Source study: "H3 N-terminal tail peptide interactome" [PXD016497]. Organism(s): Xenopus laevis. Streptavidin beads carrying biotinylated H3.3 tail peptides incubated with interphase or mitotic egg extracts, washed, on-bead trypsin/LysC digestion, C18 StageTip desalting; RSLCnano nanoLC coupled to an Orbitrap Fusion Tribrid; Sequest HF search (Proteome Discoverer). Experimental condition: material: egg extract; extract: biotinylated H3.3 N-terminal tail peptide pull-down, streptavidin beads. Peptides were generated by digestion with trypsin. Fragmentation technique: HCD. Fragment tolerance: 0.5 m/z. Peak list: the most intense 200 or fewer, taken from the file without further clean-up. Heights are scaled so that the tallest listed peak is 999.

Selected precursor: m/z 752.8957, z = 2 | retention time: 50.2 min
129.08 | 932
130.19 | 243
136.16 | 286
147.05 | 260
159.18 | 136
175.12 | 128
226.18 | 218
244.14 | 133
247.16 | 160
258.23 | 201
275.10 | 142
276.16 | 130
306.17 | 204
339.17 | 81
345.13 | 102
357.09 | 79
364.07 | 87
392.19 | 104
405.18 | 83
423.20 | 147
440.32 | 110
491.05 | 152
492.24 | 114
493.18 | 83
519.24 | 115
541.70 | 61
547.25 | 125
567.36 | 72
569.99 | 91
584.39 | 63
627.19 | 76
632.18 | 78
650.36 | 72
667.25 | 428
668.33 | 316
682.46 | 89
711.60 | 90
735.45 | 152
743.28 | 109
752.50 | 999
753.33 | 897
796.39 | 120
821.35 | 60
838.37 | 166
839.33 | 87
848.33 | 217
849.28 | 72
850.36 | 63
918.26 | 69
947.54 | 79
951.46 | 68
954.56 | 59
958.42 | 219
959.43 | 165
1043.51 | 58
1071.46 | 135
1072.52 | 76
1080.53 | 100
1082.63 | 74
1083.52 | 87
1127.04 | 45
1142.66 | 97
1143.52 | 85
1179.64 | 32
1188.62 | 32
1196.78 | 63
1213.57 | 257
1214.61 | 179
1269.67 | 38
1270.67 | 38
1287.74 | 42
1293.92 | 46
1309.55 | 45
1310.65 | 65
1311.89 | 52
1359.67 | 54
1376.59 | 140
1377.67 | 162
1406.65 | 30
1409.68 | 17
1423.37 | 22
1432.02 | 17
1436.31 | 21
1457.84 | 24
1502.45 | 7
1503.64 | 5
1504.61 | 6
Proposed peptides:
1. KYAALYQPFFEK	99%
Modified residues: none
Calculated monoisotopic mass: 1503.7762 Da
Precursor mass error: +0.4 ppm
Share of listed intensity explained: 39%
Bonds covered: 8 of 11
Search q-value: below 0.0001
Observed mass: 1503.777 Da
Order not fixed by the main ion series: Y6-Q7, P8-F9, F10-E11
Marked peaks: y1-H2O = 129.08, Y immonium = 136.16, y1 = 147.05, b2-NH3 = 275.10, b3-H2O = 345.13, y3-H2O = 405.18, y3 = 423.20, a5 = 519.24, b9++ = 541.70, b5 = 547.25, y5-NH3 = 650.36, y5 = 667.25, b7-NH3 = 821.35, b7 = 838.37, b7 13C = 839.33, y7 = 958.42, y7 13C = 959.43, y8 = 1071.46, y8 13C = 1072.52, b9 = 1082.63, y9 = 1142.66, y9 13C = 1143.52, y10 = 1213.57, y10 13C = 1214.61, y11-NH3 = 1359.67, y11 = 1376.59